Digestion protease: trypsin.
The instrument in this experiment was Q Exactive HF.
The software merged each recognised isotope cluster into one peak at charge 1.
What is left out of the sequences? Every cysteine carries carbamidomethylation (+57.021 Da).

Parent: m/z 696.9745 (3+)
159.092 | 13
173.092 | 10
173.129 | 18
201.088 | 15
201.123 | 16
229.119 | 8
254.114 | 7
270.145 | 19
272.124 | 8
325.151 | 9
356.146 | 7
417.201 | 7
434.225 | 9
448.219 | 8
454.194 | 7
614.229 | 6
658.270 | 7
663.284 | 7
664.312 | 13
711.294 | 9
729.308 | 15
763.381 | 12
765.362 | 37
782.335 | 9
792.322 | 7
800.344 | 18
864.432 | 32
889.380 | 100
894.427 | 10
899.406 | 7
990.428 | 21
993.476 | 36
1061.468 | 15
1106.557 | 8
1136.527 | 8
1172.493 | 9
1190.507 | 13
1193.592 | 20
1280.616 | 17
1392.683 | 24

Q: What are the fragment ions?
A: 173.09: a2; 201.09: b2; 201.12: int(VE-CO); 229.12: int(VE); 254.11: b3-H2O; 270.15: int(ATP); 272.12: b3; 325.15: b4-H2O; 356.15: int(PEE); 454.19: b5-H2O; 614.23: int(PEEEE); 658.27: b7; 663.28: y5; 711.29: b8-H2O; 729.31: b8; 782.34: b9-H2O; 792.32: y6; 800.34: b9; 889.38: y7; 899.41: b10; 990.43: y8; 1061.47: y9; 1172.49: y10-H2O; 1190.51: y10

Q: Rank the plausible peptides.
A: EAAAEGEAAVEATPEEEEEK, 0.99

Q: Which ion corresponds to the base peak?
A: That peak, m/z 889.380, is y7: the last 7 residues (PEEEEEK), charge 1+.